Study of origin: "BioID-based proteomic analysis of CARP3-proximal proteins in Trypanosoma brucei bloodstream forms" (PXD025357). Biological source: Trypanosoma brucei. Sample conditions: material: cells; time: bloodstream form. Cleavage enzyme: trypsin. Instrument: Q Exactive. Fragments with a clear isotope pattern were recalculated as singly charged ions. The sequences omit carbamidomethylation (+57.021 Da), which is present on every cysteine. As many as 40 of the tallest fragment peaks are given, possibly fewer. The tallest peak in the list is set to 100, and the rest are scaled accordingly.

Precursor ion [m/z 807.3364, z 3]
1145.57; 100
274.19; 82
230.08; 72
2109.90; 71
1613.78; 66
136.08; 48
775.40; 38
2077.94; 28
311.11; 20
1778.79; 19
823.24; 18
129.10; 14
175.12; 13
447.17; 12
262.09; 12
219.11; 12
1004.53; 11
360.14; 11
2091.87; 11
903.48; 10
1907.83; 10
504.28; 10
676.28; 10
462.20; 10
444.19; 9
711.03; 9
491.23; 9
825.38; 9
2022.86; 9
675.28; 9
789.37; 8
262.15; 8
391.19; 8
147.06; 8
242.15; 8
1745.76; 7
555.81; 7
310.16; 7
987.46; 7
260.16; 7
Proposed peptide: YM(ox)SDEEEEEEETKGTEVDVR, probability 99%
Modified residues: oxidation on M2 | Molecular formula: C97H150N24O46S | Error: +0.7 ppm | Intensity explained: 42% | Bonds covered: 10 of 19 | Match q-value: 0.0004 | Protein: Diacylglycerol kinase (Tb08.5H5.570, Q57UI6) | Position in protein: 111-130 | Taxon: Trypanosoma brucei | Precursor neutral mass: 2418.987 Da
Fragment matches: [(274.19, "y2"), (2109.90, "y18"), (136.08, "imm. Y"), (775.40, "y7"), (311.11, "b2"), (1778.79, "y15"), (175.12, "y1"), (1004.53, "y9"), (2091.87, "y18-18"), (903.48, "y8"), (1907.83, "y16"), (825.38, "y14(2+)"), (2022.86, "y17")]